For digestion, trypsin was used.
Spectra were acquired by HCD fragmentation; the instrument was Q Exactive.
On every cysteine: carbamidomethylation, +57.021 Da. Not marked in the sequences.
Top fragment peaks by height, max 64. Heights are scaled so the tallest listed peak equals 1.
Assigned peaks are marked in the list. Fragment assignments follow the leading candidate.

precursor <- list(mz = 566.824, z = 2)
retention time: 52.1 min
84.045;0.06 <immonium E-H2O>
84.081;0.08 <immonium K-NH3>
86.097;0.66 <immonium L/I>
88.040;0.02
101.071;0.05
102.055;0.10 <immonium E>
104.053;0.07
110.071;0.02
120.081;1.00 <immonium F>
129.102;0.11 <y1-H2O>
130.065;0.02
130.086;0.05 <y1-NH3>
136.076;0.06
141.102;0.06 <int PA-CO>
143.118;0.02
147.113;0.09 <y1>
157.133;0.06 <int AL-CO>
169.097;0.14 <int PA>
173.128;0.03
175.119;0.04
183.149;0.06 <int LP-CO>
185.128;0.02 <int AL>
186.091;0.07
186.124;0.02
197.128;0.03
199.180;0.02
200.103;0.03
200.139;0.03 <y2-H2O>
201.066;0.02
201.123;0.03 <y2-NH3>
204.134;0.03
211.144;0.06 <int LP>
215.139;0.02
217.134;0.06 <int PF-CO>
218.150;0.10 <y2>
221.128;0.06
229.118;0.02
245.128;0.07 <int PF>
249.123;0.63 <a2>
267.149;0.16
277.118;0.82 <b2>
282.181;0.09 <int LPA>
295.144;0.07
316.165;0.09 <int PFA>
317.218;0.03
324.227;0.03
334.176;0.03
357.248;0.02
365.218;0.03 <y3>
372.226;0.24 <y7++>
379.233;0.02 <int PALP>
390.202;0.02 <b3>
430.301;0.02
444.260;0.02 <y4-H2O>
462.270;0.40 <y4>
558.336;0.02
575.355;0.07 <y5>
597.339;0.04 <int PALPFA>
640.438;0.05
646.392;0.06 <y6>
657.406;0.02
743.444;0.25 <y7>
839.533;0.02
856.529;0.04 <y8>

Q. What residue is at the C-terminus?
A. Lysine, symbol K.

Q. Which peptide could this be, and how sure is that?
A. FELPALPFAK
ID confidence: 99%
Next best: none

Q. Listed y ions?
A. y1, y2, y3, y4, y5, y6, y7 and y8.